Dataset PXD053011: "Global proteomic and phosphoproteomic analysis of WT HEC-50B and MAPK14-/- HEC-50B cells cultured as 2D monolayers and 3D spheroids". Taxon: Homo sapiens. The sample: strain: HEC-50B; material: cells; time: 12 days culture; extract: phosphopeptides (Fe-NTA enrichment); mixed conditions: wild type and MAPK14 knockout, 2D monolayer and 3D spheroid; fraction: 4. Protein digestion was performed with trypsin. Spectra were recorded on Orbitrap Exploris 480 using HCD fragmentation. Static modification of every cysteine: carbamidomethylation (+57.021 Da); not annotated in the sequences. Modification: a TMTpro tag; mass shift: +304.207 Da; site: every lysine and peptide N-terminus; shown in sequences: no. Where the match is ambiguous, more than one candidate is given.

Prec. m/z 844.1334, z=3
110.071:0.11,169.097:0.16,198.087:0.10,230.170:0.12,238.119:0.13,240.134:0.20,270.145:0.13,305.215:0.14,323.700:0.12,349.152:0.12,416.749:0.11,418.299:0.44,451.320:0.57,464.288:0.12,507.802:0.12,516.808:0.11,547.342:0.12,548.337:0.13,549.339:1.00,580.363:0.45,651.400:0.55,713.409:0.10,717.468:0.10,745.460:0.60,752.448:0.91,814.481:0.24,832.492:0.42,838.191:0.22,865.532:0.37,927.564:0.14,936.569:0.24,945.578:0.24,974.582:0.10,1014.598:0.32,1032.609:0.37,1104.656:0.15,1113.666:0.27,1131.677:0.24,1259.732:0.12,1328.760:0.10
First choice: LMPVSLSVQS(ph)PAALTAEK, confident
Mods: phosphorylation on S10
Chemical formula: C97[13C]14H191N22[15N]4O35PS
Monoisotopic mass: 2529.3775 Da
Precursor mass error: +0.4 ppm
Bond coverage: 15 of 17
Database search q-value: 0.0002
Source protein: Protein HIRA (HIRA, P54198)
Protein's organism: Homo sapiens
What each peak is: b2 549.339, y4 752.448, b4 745.460, y1 451.320, y3 651.400, y2 580.363, b1 418.299, b5 832.492, b7 1032.609, y5 865.532, b7-H2O 1014.598, b8-H2O 1113.666, b5-H2O 814.481, b8 1131.677, b6 945.578, y6 936.569, int. PAA 240.134, int. PA 169.097, y8 1104.656, b6-H2O 927.564, intact tag 305.215, b9 1259.732, b10-H3PO4 1328.760, a4 717.468